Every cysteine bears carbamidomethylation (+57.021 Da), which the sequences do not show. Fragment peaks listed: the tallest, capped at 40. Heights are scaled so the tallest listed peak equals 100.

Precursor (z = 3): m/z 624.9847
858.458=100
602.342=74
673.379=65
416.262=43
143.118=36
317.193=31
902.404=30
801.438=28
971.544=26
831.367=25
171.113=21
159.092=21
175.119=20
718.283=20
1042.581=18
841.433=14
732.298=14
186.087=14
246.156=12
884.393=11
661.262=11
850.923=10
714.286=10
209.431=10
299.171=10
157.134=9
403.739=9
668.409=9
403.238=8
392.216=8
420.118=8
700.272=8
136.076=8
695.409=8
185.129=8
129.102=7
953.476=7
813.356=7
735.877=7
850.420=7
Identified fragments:
a2 143.118
internal LA-CO 157.134
immonium W 159.092
b2 171.113
y1 175.119
internal LA 185.129
internal GQ 186.087
y2 246.156
internal LGQ 299.171
y3 317.193
y4 416.262
internal SCGD 420.118
y5 602.342
b7 661.262
y6 673.379
b8-H2O 700.272
b8 718.283
y7 801.438
b9-H2O 813.356
b9 831.367
y8-NH3 841.433
y8 858.458
b10-H2O 884.393
b10 902.404
y9 971.544
y10 1042.581
Proposed sequence: AVSCGDAGLALGQAWVAAR, 0.99
PTMs: only the fixed ones; Monoisotopic mass: 1871.9312 Da; Precursor mass error: +0.6 ppm; Matched intensity: 84%; Bond coverage: 13 of 18; Species: Cupriavidus necator; Neutral mass: 1871.932 Da; Stretches of unproven order: A1-V2, S3-A7

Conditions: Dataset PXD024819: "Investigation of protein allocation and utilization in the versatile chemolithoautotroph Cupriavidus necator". This sample is of Cupriavidus necator H16 origin. The sample: strain: H16 (DSM 428); genome: GCA_000009285.2; material: whole cells; setting: chemostat steady state; medium: minimal medium, ammonium limitation (fructose carbon source); dilution rate: 0.25 per hour. Enzyme: trypsin. Instrument and fragmentation method: Q Exactive HF, HCD.